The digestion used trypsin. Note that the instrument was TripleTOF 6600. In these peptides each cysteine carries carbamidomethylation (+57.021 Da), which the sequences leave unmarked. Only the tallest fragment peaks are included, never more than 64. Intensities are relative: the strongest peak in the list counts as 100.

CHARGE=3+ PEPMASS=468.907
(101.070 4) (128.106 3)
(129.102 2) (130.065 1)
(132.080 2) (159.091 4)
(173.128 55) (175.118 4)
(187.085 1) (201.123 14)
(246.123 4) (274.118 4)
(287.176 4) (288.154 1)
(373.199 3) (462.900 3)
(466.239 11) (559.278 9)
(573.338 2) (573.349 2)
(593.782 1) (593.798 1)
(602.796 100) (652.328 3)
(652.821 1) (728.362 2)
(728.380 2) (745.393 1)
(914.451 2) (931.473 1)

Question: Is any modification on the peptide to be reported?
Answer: The answer is no.

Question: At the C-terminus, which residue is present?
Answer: That is arginine (R).

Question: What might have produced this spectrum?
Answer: TVSWWGDEIRR
ID confidence: almost certain

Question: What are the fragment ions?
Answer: imm W at 159.091, a2 at 173.128, y1 at 175.118, b2 at 201.123, int(SW-CO) at 246.123, int(SW) at 274.118, y4++ at 287.176, b3 at 288.154, y6++ at 373.199, prec-H2O+++ at 462.900, y7++ at 466.239, y8++ at 559.278, y4 at 573.349, y9++ at 602.796, y10++ at 652.328, y10++ iso1 at 652.821, y6-NH3 at 728.362, y6 at 745.393, y7-NH3 at 914.451, y7 at 931.473

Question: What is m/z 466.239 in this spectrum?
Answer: The peak at m/z 466.239 belongs to y7++, i.e. the last 7 residues (WGDEIRR), charge 2+.